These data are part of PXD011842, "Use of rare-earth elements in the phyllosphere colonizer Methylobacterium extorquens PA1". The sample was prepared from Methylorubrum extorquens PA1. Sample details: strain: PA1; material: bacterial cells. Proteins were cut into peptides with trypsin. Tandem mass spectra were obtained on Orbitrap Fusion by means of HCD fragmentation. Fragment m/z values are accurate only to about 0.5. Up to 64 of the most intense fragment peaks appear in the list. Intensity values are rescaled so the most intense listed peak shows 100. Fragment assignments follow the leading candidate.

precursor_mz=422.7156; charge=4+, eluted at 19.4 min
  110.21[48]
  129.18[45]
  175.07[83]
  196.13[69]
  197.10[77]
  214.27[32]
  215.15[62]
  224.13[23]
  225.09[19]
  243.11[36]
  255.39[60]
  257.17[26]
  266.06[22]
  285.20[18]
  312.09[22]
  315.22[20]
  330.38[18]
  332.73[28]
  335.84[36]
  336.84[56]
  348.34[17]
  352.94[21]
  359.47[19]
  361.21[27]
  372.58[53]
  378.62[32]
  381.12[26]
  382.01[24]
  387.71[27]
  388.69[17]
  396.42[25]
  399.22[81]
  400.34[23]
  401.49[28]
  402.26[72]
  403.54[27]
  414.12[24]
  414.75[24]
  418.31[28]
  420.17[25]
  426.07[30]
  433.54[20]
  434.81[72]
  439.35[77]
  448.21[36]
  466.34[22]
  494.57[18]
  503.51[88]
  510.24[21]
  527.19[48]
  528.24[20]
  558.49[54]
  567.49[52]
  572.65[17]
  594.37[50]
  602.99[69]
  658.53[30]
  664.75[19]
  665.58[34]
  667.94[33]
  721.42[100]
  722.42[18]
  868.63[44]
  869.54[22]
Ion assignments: 175.07 [y1], 312.09 [y2], 399.22 [y3], 527.19 [y4], 332.73 [y5^2+], 721.42 [y6], 361.21 [y6^2+], 868.63 [y7], 434.81 [y7^2+], 503.51 [y8^2+], 567.49 [y10^2+], 602.99 [y11^2+], 381.12 [y3-H2O], 510.24 [y4-NH3], 224.13 [b2-H2O], 466.34 [b4-H2O], 214.27 [a2], 418.31 [precursor-H2O^4+], 110.21 [imm(H)], 400.34 [y3 isotope], 528.24 [y4 isotope], 722.42 [y6 isotope], 869.54 [y7 isotope]
Rank 1: QLLEAGAHFGHQSHR
ID confidence: 99%
Modifications: none; Molecular formula: C73H110N26O21; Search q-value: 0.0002; Protein match: Small ribosomal subunit protein uS2 (rpsB, A9W4G3); Position in protein: 9-23; Neutral mass: 1686.833 Da; Order taken from the database: Q1-E4, G6-A7